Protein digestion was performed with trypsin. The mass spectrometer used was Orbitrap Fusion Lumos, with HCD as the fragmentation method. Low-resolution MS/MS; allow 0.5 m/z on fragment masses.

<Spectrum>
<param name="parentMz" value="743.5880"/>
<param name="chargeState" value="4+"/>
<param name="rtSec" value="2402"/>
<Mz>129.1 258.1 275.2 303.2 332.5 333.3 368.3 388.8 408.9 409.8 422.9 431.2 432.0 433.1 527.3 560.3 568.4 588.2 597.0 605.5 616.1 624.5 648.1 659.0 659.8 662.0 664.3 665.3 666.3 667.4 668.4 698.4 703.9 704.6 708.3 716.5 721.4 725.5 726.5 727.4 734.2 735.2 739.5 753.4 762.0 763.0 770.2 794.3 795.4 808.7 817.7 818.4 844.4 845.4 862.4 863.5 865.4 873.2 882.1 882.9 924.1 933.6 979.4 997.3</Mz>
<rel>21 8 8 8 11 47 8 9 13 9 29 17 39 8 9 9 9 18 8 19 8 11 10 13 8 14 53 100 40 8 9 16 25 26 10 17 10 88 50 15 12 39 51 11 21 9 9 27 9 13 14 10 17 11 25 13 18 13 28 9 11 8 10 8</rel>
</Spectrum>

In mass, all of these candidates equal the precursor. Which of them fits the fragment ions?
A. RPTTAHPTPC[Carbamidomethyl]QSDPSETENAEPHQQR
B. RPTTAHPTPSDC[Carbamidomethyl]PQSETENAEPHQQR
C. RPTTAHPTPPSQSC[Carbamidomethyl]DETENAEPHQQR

Choose A, RPTTAHPTPC[Carbamidomethyl]QSDPSETENAEPHQQR. Matched b and y ions stand at 29 for A, 24 for B and 25 for C.

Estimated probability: 0.99
Matched peaks: a(1)+ at 129.1, y(2)+ at 303.2, y(5)++ at 333.3, y(3)+ at 431.2, b(8)++ at 432.0, b(5)+ at 527.3, b(10)++ at 560.3, y(4)+ at 568.4, y(10)++ at 605.5, b(11)++ at 624.5, b(6)+ at 664.3, y(5)+ at 665.3, y(5)+ M+1 at 666.3, b(13)++ at 725.5, y(13)++ at 762.0, y(6)+ at 794.3, y(6)+ M+1 at 795.4, b(15)++ at 817.7, b(8)-H2O+ at 844.4, b(8)+ at 862.4, b(8)+ M+1 at 863.5, y(7)+ at 865.4, b(16)++ at 882.1, y(8)+ at 979.4